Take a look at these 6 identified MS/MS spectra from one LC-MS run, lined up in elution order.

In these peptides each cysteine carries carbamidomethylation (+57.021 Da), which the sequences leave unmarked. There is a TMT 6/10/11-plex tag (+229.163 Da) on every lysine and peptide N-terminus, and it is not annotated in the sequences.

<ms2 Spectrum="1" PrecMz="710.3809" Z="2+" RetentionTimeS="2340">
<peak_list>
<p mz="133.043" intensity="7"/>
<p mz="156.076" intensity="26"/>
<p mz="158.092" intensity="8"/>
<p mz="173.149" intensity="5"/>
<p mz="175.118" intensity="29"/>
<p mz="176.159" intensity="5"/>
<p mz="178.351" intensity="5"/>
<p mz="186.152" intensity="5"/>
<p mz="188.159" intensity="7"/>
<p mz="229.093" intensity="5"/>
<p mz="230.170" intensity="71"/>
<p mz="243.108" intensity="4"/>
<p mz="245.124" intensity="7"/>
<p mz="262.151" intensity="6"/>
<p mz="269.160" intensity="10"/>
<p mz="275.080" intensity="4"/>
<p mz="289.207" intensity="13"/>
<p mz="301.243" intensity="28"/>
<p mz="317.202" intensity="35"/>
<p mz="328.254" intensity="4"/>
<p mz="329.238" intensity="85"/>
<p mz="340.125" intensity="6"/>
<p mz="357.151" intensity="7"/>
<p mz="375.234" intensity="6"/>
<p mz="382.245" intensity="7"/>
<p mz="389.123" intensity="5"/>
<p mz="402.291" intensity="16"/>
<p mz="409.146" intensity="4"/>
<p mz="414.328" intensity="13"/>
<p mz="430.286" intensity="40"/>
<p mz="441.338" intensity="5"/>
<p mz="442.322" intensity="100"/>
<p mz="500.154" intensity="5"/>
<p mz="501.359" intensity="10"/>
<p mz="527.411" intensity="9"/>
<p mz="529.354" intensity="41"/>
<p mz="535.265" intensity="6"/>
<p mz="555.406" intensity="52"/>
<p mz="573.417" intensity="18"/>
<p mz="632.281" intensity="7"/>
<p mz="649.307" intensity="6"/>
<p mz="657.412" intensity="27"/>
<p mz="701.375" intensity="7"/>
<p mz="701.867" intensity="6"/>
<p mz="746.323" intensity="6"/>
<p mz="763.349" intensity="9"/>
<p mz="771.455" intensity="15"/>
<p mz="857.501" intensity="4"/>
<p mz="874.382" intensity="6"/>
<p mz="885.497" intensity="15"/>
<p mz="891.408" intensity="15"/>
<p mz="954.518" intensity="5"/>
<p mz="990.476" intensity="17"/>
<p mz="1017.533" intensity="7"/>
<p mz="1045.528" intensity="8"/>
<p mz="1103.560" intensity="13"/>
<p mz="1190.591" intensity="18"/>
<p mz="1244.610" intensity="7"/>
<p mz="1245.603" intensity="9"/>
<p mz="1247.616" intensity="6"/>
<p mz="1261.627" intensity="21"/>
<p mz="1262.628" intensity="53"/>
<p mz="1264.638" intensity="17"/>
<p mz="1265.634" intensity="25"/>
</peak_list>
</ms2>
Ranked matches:
#1 SLVQNNCLSR (prob. 99%)
PTMs: only the fixed ones
Intensity explained: 45%
Annotated peaks:
| m/z | ion |
|---|---|
| 133.043 | immonium C(cam) |
| 158.092 | y1-NH3 |
| 175.118 | y1 |
| 230.170 | whole tag |
| 245.124 | y2-NH3 |
| 262.151 | y2 |
| 289.207 | a1 |
| 317.202 | b1 |
| 357.151 | internal-QNN |
| 375.234 | y3 |
| 389.123 | internal-NNC |
| 402.291 | a2 |
| 430.286 | b2 |
| 501.359 | a3 |
| 529.354 | b3 |
| 535.265 | y4 |
| 632.281 | y5-NH3 |
| 649.307 | y5 |
| 657.412 | b4 |
| 701.375 | precursor-H2O++ |
| 701.867 | precursor-NH3++ |
| 746.323 | y6-NH3 |
| 763.349 | y6 |
| 771.455 | b5 |
| 857.501 | a6 |
| 874.382 | y7-NH3 |
| 885.497 | b6 |
| 891.408 | y7 |
| 990.476 | y8 |
| 1017.533 | a7 |
| 1045.528 | b7 |
| 1103.560 | y9 |

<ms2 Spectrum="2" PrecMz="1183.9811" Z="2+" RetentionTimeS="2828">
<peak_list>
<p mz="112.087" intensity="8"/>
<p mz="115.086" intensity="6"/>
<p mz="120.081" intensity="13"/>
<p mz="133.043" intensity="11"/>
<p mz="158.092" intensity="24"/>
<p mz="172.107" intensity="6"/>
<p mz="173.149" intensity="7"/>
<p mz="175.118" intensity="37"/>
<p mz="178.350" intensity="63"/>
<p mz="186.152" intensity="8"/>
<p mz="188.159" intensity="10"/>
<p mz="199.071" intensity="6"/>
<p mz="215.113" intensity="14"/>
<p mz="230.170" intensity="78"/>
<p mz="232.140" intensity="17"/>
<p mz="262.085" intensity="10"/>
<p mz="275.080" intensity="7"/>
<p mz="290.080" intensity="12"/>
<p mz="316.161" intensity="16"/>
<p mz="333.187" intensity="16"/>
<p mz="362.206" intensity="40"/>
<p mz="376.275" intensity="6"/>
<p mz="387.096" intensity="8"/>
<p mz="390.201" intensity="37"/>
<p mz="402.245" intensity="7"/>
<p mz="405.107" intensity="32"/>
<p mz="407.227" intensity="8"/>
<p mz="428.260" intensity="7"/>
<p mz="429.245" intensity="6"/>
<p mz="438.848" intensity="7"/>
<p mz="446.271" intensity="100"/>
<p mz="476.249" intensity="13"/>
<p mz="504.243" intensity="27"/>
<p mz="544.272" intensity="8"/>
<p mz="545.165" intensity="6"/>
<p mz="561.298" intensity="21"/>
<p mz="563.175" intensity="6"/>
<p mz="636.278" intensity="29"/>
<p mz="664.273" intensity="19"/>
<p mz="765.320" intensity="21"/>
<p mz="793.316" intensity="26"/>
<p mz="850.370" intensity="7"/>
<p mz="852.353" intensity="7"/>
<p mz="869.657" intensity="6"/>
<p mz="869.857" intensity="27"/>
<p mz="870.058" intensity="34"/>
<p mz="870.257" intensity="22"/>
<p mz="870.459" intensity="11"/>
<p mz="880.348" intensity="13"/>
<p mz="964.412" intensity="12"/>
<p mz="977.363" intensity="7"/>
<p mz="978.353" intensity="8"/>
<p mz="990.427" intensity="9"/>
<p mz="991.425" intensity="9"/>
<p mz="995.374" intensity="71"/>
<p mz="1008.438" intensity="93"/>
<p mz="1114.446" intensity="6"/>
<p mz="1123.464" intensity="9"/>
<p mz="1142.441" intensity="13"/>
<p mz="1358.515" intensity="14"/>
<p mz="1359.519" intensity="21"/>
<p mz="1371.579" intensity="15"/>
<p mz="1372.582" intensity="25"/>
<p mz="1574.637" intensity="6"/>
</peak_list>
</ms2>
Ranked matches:
#1 CNCESDFTDGTCEDLTGR via the M+1 peak (prob. 99%)
PTMs: only the fixed ones
Intensity explained: 79%
Protein: Laminin subunit alpha-5 (LAMA5, O15230)
Residues: 429-446
Protein's organism: Homo sapiens
Annotated peaks:
| m/z | ion |
|---|---|
| 112.087 | immonium R-NH3 |
| 120.081 | immonium F |
| 133.043 | immonium C(cam) |
| 158.092 | y1-NH3 |
| 175.118 | y1 |
| 215.113 | y2-NH3 |
| 230.170 | whole tag |
| 232.140 | y2 |
| 262.085 | internal-TC |
| 275.080 | internal-NC |
| 290.080 | internal-CE |
| 316.161 | y3-NH3 |
| 333.187 | y3 |
| 362.206 | a1 |
| 387.096 | internal-CED-H2O |
| 390.201 | b1 |
| 405.107 | internal-CED |
| 428.260 | y4-H2O |
| 429.245 | y4-NH3 |
| 446.271 | y4 |
| 476.249 | a2 |
| 504.243 | b2 |
| 544.272 | y5-NH3 |
| 561.298 | y5 |
| 636.278 | a3 |
| 664.273 | b3 |
| 765.320 | a4 |
| 793.316 | b4 |
| 850.370 | y7 |
| 852.353 | a5 |
| 880.348 | b5 |
| 977.363 | b6-H2O |
| 978.353 | b6-NH3 |
| 990.427 | y9-H2O |
| 991.425 | y9-H2O 13C |
| 995.374 | b6 |
| 1008.438 | y9 |
| 1114.446 | a7 |
| 1123.464 | y10 |
| 1142.441 | b7 |
| 1358.515 | b9 |
| 1359.519 | b9 13C |
| 1371.579 | y12 |
| 1372.582 | y12 13C |

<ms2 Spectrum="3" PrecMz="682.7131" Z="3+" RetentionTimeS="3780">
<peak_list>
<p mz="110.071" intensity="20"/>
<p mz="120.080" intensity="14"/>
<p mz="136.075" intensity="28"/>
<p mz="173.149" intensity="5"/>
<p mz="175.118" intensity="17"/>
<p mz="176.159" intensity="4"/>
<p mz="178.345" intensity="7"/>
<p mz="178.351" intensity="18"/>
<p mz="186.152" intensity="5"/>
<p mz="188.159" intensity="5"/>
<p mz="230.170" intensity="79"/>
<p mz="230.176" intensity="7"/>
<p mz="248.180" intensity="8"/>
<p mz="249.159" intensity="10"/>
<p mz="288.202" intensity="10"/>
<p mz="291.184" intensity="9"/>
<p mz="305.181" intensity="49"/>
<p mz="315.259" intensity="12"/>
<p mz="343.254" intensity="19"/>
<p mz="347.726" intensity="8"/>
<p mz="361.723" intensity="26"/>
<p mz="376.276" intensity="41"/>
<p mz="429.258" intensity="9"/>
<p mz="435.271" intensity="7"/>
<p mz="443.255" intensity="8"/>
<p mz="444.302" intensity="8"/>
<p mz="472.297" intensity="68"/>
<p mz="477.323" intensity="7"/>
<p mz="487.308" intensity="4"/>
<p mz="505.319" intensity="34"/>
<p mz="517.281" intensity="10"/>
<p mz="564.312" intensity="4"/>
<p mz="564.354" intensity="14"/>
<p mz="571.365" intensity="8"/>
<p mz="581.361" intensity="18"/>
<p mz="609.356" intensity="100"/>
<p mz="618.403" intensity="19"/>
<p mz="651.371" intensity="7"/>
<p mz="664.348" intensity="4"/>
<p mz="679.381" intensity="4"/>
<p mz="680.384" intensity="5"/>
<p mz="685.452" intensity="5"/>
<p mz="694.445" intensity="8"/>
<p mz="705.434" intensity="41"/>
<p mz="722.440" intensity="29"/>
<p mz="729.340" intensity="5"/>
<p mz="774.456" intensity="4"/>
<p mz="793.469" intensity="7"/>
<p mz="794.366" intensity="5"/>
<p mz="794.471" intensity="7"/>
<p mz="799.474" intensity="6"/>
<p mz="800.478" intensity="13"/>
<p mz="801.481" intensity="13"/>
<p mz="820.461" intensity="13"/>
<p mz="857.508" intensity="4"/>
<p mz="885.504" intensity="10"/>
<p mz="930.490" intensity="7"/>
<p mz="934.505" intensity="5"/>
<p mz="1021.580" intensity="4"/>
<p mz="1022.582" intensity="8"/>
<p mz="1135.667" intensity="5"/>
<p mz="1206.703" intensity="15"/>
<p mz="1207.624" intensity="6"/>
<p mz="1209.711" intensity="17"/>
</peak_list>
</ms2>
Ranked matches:
#1 LEHLYLNNN(deam)SIEK (prob. 98%)
PTMs: deamidation on N9
Intensity explained: 66%
Annotated peaks:
| m/z | ion |
|---|---|
| 110.071 | immonium H |
| 136.075 | immonium Y |
| 230.170 | whole tag |
| 305.181 | b3++ |
| 315.259 | a1 |
| 343.254 | b1 |
| 361.723 | b4++ |
| 376.276 | y1 |
| 443.255 | b5++ |
| 444.302 | a2 |
| 472.297 | b2 |
| 487.308 | y2-H2O |
| 505.319 | y2 |
| 581.361 | a3 |
| 609.356 | b3 |
| 618.403 | y3 |
| 694.445 | a4 |
| 705.434 | y4 |
| 722.440 | b4 |
| 820.461 | y5 |
| 857.508 | a5 |
| 885.504 | b5 |
| 934.505 | y6 |

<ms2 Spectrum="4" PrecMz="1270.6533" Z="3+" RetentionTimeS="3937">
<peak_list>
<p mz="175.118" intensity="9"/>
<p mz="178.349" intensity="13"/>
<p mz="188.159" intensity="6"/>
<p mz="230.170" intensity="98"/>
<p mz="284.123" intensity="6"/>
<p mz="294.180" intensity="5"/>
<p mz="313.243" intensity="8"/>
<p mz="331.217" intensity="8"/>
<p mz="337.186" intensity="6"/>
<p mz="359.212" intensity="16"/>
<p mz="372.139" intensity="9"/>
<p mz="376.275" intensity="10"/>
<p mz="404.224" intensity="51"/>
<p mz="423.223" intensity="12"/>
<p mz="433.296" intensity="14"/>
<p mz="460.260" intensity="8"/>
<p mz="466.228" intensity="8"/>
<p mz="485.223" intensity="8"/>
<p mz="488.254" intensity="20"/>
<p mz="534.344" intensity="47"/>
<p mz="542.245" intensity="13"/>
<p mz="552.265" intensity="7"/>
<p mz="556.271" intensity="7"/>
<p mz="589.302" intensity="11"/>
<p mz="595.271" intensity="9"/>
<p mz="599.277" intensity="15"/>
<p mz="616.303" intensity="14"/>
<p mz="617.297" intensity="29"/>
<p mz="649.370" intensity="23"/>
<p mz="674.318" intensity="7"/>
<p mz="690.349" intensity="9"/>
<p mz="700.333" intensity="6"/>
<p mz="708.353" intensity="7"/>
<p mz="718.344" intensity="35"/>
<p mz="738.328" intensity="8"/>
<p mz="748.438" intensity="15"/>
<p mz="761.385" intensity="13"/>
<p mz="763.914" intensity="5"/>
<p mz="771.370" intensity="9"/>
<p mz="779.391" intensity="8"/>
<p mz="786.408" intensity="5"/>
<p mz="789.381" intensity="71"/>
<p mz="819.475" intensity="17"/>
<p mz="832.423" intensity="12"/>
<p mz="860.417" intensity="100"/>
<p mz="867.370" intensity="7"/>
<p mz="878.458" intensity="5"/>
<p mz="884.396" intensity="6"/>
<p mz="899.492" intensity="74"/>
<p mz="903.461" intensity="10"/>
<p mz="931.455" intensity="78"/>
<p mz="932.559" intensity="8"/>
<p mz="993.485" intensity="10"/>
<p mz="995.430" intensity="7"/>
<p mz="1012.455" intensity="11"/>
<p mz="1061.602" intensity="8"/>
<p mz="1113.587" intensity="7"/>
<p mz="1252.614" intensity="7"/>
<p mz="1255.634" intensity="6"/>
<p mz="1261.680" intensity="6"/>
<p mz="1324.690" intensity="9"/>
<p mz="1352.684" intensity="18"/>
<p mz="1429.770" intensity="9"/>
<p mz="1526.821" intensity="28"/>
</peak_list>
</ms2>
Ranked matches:
#1 EEETAAAPPVEEGEEQKPPAAEELAVDTGK via the M+1 peak (prob. 95%)
#2 EEETAAAPPVEEGEEQ(deam)KPPAAEELAVDTGK (prob. 5%)
Either deamidation, or the instrument picked a heavier isotope.
PTMs: only the fixed ones
Intensity explained: 68%
Protein: Nuclear receptor corepressor 2 (NCOR2, Q9Y618)
Residues: 828-857
Protein's organism: Homo sapiens
Annotated peaks (best match):
| m/z | ion |
|---|---|
| 230.170 | whole tag |
| 294.180 | internal-PPV |
| 331.217 | a1 |
| 337.186 | internal-AAPP |
| 359.212 | b1 |
| 376.275 | y1 |
| 423.223 | internal-PPVE |
| 433.296 | y2 |
| 460.260 | a2 |
| 466.228 | internal-PPAAE |
| 488.254 | b2 |
| 534.344 | y3 |
| 552.265 | internal-PPVEE |
| 589.302 | a3 |
| 595.271 | internal-PPAAEE |
| 617.297 | b3 |
| 649.370 | y4 |
| 690.349 | a4 |
| 700.333 | b4-H2O |
| 718.344 | b4 |
| 748.438 | y5 |
| 761.385 | a5 |
| 763.914 | y13++ |
| 771.370 | b5-H2O |
| 789.381 | b5 |
| 819.475 | y6 |
| 832.423 | a6 |
| 860.417 | b6 |
| 903.461 | a7 |
| 931.455 | b7 |
| 932.559 | y7 |
| 1061.602 | y8 |
| 1261.680 | y10 |
| 1429.770 | y12 |
| 1526.821 | y13 |

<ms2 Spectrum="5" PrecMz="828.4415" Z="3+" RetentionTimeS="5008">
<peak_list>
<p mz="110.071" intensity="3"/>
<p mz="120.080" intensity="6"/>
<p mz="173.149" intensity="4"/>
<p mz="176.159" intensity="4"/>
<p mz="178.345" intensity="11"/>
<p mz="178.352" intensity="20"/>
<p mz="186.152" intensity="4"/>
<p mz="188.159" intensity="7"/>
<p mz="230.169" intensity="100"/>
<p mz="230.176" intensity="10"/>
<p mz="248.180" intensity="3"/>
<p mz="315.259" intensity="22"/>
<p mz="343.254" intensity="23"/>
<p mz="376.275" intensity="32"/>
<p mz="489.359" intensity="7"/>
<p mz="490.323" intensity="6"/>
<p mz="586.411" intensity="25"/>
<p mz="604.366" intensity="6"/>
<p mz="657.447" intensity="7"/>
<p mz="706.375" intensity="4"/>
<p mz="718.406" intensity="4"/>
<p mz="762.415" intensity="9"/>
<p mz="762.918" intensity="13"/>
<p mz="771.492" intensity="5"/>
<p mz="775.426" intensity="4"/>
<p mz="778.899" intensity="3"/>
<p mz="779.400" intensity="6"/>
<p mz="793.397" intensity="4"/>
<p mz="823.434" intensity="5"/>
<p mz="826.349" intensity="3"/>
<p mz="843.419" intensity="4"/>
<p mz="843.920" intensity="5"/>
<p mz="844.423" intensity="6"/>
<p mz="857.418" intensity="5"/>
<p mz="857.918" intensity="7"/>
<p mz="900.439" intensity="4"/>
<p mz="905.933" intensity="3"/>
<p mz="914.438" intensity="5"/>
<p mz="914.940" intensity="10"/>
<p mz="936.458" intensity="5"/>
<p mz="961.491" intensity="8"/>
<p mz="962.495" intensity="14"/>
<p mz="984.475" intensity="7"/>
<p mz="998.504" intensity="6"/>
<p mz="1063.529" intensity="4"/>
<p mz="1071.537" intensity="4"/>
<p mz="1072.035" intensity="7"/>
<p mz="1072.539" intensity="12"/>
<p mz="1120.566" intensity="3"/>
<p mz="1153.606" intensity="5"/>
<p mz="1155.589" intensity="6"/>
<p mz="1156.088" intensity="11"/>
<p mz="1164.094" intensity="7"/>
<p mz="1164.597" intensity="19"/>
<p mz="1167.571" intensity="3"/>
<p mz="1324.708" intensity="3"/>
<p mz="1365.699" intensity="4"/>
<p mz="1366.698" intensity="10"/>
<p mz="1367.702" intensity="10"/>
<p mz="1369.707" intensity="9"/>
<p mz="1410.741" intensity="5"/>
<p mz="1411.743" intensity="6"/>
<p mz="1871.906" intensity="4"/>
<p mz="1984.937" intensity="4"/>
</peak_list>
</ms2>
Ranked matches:
#1 IFNNGADLSGITEENAPLK + a sodium ion in place of a proton (+21.982 Da) (site open) (prob. 90%)
Annotated peaks:
| m/z | ion |
|---|---|
| 120.080 | immonium F |
| 230.169 | whole tag |
| 315.259 | a1 |
| 343.254 | b1 |
| 376.275 | y1 |
| 489.359 | y2 |
| 490.323 | b2 |
| 586.411 | y3 |
| 604.366 | b3 |
| 657.447 | y4 |
| 718.406 | b4 |
| 771.492 | y5 |
| 775.426 | b5 |
| 961.491 | b7 |

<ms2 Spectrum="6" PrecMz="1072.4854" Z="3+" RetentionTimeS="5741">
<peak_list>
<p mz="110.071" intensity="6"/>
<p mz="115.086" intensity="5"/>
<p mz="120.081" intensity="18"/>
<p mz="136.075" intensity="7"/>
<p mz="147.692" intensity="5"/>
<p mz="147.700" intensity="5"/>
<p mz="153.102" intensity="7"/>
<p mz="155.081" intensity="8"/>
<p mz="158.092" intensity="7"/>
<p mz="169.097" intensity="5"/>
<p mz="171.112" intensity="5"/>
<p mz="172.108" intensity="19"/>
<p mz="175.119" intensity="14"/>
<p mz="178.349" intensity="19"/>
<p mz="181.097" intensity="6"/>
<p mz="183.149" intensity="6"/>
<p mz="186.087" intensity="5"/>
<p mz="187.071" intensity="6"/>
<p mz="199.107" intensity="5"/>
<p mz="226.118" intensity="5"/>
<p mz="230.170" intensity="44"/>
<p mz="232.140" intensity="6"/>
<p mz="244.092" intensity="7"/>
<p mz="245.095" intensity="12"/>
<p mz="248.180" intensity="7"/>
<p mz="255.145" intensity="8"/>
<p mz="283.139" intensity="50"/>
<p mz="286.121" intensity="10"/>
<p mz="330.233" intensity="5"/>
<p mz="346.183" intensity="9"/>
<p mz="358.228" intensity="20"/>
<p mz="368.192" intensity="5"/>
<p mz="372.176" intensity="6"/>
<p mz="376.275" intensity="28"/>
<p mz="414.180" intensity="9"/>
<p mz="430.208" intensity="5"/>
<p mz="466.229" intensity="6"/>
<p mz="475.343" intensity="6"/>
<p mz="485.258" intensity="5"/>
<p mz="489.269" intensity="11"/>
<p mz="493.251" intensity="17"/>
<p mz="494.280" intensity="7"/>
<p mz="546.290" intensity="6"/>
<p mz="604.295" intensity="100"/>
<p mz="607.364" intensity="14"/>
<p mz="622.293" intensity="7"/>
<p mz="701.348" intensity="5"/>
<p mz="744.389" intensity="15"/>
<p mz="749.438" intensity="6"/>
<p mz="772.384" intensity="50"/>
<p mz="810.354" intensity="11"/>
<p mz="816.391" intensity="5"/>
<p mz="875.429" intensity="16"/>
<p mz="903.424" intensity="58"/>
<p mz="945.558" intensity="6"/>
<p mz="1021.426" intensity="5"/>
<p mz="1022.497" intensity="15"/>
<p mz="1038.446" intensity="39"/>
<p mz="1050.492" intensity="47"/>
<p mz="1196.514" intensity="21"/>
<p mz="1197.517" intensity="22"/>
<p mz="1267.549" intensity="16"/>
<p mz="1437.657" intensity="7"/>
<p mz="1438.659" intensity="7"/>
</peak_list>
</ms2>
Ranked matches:
#1 QMDPAMFPGQMAGGEGLAGTPMGMEFGGGR via the M+1 peak (prob. 98%)
PTMs: only the fixed ones
Intensity explained: 77%
Protein: B-cell CLL/lymphoma 9-like protein (BCL9L, Q86UU0)
Residues: 717-746
Protein's organism: Homo sapiens
Annotated peaks:
| m/z | ion |
|---|---|
| 120.081 | immonium F |
| 155.081 | internal-PG |
| 158.092 | y1-NH3 |
| 169.097 | internal-PA |
| 171.112 | internal-GL |
| 175.119 | y1 |
| 181.097 | internal-TP-H2O |
| 186.087 | internal-GQ |
| 187.071 | internal-GE |
| 199.107 | internal-TP |
| 230.170 | whole tag |
| 232.140 | y2 |
| 244.092 | internal-GGE |
| 283.139 | internal-PGQ |
| 286.121 | internal-PMG |
| 330.233 | a1 |
| 346.183 | y4 |
| 358.228 | b1 |
| 414.180 | internal-PGQM |
| 430.208 | internal-FPGQ |
| 489.269 | b2 |
| 493.251 | y5 |
| 604.295 | b3 |
| 622.293 | y6 |
| 701.348 | b4 |
| 744.389 | a5 |
| 772.384 | b5 |
| 810.354 | y8 |
| 875.429 | a6 |
| 903.424 | b6 |
| 1021.426 | y10-NH3 |
| 1022.497 | a7 |
| 1038.446 | y10 |
| 1050.492 | b7 |
| 1196.514 | y12 |
| 1197.517 | y12 13C |
| 1267.549 | y13 |
| 1437.657 | y15 |
| 1438.659 | y15 13C |

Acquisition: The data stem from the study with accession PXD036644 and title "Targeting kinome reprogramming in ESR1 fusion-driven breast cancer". Organisms in this study: Homo sapiens and Mus musculus. The study profiles proteome, phosphoproteome and enriched kinome of estrogen receptor-positive breast cancer patient-derived xenograft tumors, including ESR1 fusion-driven models, to find kinase reprogramming that could be targeted. Tumors were compared in multiplexed TMT experiments with deep fractionation and by targeted kinobead assays. The sample: material: patient-derived xenograft tumor; clinical group: ER-positive breast cancer; fraction: 04. enzyme=trypsin. MS/MS on LTQ Orbitrap, fragmentation by HCD.